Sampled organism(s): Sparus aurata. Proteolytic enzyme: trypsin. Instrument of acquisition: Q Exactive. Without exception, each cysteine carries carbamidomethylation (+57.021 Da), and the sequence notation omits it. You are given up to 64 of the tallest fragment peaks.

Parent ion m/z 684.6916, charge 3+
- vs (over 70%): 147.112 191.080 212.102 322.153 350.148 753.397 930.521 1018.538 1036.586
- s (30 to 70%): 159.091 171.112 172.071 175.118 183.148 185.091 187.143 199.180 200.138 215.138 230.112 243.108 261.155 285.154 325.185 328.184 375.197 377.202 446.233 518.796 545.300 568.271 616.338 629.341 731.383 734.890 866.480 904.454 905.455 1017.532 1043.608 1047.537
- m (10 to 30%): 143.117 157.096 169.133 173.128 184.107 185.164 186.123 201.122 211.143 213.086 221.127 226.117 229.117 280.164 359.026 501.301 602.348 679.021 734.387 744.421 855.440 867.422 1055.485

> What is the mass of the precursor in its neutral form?
Applying (m/z − 1.00728) × 3 yields 2051.053 Da.

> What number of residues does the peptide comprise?
The peptide is 20 residues long.

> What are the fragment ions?
y(1) at 147.112 | b(2)-H2O at 212.102 | b(2)-NH3 at 213.086 | b(2) at 230.112 | int(GNA) at 243.108 | y(2) at 261.155 | int(IGN) at 285.154 | b(3)-H2O at 325.185 | y(3) at 375.197 | y(7)(2+) at 377.202 | y(4) at 446.233 | y(10)(2+) at 518.796 | y(5) at 545.300 | b(6)-NH3 at 568.271 | y(6) at 616.338 | precursor-NH3(3+) at 679.021 | y(14)(2+) at 734.387 | y(14)(2+) M+1 at 734.890 | y(7) at 753.397 | y(17)(2+) at 855.440 | y(8) at 866.480 | y(10) at 1036.586 | b(11)-H2O at 1055.485

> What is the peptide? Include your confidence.
QTIGNACGTIGLIHAVANNK 99%
Probably mixed in: YWLCAATGPSIK (2+, m/z 683.84): b(2) at 350.148 | y(5) at 501.301 | y(6) at 602.348 | y(8) at 744.421 | y(9) at 904.454 | y(10) at 1017.532